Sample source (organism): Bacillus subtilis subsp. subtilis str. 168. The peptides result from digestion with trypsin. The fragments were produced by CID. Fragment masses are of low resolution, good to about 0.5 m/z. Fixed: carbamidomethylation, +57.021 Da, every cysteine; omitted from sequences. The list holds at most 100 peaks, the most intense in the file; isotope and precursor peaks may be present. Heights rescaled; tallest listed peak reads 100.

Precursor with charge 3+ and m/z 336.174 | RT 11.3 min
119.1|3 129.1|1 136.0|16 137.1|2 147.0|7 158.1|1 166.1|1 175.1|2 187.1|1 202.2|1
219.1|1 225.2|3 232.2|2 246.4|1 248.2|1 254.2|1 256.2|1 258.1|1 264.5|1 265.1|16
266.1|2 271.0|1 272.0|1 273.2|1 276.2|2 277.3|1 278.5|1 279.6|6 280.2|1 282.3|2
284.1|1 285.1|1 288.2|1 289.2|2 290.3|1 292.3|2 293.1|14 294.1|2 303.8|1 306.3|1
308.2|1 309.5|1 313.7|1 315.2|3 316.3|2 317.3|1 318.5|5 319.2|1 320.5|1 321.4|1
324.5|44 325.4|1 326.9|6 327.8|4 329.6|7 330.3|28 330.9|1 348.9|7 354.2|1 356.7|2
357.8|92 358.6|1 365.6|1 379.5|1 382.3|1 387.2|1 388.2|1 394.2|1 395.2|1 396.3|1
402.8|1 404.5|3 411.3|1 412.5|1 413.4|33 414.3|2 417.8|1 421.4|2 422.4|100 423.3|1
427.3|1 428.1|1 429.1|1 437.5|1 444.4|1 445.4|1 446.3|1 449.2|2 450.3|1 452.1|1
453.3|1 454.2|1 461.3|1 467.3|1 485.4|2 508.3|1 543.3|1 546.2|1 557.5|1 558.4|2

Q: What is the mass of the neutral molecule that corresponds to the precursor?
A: By the relation M = (m/z − 1.00728) × 3, M is 1005.500 Da.

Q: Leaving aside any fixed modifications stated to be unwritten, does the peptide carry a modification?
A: No, none to report.

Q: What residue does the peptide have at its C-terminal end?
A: The residue is arginine (R).

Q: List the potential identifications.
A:
#1 YERPQTGR (prob. 99%)

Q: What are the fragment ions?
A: 136.0 = Y immonium, 225.2 = b3^2, 279.6 = y5^2, 293.1 = b2, 315.2 = y3-H2O, 330.3 = parent-H2O^3, 357.8 = y6^2, 413.4 = y7-H2O^2, 422.4 = y7^2, 449.2 = b3, 450.3 = b3 isotope

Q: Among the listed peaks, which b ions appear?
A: b2 and b3.

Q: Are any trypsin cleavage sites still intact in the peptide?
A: The peptide contains none.